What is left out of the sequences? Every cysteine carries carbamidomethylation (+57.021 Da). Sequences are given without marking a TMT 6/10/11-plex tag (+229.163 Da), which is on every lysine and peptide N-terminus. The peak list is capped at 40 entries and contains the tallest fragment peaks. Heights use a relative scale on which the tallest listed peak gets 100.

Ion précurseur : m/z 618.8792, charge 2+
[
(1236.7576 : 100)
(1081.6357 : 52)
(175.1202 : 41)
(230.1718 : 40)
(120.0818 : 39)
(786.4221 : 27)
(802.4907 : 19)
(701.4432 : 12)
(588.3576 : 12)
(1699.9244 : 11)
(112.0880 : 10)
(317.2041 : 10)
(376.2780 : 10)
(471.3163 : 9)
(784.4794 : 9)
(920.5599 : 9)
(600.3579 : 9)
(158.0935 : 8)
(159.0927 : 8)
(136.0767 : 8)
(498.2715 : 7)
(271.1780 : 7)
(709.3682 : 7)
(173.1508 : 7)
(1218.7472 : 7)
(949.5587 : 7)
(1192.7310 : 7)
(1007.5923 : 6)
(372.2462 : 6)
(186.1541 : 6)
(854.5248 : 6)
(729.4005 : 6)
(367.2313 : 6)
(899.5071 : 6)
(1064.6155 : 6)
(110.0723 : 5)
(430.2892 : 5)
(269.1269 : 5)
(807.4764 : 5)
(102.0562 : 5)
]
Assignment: SLTGLTFIR
Est. probability: 0.99
Modified residues: only the fixed ones
Formula: C54[13C]4H98N13[15N]O15
Explained intensity: 59%
Backbone bonds with an ion: 7 of 8
Observed mass: 1235.744 Da
Residues whose order the peaks leave open: T3-G4
Peaks accounted for: 112.0880 is R-NH3 immonium; 120.0818 is F immonium; 158.0935 is y1-NH3; 175.1202 is y1; 230.1718 is intact tag; 271.1780 is y2-NH3; 317.2041 is b1; 430.2892 is b2; 588.3576 is b4; 701.4432 is b5; 784.4794 is b6-H2O; 802.4907 is b6; 807.4764 is y7; 920.5599 is y8; 949.5587 is b7; 1236.7576 is precursor

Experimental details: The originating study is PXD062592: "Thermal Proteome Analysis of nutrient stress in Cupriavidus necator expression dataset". Sample origin: Cupriavidus necator H16. Recorded for this sample: strain: H16; material: cells. Protease: trypsin. The experiment used Q Exactive as its mass spectrometer. Fragments with a clear isotope pattern were recalculated as singly charged ions.